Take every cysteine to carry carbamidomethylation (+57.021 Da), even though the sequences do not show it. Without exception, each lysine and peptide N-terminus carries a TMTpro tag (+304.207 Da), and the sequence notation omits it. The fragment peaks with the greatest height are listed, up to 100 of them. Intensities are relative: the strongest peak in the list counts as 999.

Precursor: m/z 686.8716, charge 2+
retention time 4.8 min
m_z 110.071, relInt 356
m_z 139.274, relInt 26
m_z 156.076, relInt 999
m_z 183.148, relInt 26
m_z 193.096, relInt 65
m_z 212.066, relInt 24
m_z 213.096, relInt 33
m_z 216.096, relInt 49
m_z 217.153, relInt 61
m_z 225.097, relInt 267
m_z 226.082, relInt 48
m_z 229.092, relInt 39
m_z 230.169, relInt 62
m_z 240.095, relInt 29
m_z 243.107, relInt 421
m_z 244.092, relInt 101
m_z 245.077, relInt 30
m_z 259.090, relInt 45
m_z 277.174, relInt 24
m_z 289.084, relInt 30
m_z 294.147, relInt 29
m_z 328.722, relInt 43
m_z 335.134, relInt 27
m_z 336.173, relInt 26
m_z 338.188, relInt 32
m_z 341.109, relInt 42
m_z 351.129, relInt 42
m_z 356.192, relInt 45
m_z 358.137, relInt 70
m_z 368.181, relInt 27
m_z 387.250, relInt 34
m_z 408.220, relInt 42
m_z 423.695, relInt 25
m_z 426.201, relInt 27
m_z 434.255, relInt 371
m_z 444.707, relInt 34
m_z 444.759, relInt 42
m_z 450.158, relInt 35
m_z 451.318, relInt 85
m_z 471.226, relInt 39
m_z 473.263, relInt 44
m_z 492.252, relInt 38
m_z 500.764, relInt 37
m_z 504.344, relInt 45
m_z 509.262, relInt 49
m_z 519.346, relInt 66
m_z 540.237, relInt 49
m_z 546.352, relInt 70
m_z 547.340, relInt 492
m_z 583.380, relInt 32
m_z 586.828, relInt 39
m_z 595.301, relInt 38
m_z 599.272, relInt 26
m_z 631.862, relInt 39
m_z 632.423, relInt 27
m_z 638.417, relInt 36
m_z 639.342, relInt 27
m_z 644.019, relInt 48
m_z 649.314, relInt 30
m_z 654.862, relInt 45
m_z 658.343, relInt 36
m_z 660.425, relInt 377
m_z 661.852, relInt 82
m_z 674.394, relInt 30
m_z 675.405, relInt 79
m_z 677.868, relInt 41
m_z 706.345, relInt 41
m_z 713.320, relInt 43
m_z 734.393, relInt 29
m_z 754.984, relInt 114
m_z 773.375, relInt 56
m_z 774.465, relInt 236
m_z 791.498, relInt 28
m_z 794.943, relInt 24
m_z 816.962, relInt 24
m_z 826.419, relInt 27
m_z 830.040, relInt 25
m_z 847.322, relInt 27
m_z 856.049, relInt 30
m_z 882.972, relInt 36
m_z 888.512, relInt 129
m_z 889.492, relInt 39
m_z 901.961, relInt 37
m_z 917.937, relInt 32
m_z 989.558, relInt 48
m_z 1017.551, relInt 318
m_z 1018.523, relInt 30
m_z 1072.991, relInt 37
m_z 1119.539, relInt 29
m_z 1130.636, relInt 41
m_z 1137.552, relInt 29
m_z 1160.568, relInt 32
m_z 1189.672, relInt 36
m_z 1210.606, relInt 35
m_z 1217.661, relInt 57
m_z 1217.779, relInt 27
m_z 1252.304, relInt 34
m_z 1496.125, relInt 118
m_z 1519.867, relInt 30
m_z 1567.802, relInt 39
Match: ELINNELSH (prob. 99%)
Molecular formula: C53[13C]7H98N14[15N]2O20
Precursor mass error: -2.4 ppm
Bonds covered: 8 of 8
Protein match: Protein S100-B (S100B, P04271)
Location: 35-43
Taxon: Homo sapiens
Peptide ends: one end was not made by the enzyme
Order taken from the database: none
Ions assigned:
110.071: Imm-H
156.076: y1
216.096: internal NE-CO
225.097: y2-H2O
226.082: internal NE-H2O
229.092: internal NN
243.107: y2
244.092: internal NE
356.192: y3
358.137: internal NNE
434.255: b1
519.346: a2
547.340: b2
599.272: y5
632.423: a3
660.425: b3
677.868: precursor-H2O++
713.320: y6
774.465: b4
888.512: b5
989.558: a6
1017.551: b6
1130.636: b7
1189.672: a8
1217.661: b8

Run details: This one is from Homo sapiens. The sample: run type: fraction series; material: spinal cord tissue; extract: high-pH reversed-phase peptide fraction; fraction: 55. Proteolysis: trypsin. MS instrument: Orbitrap Astral | fragmentation: HCD.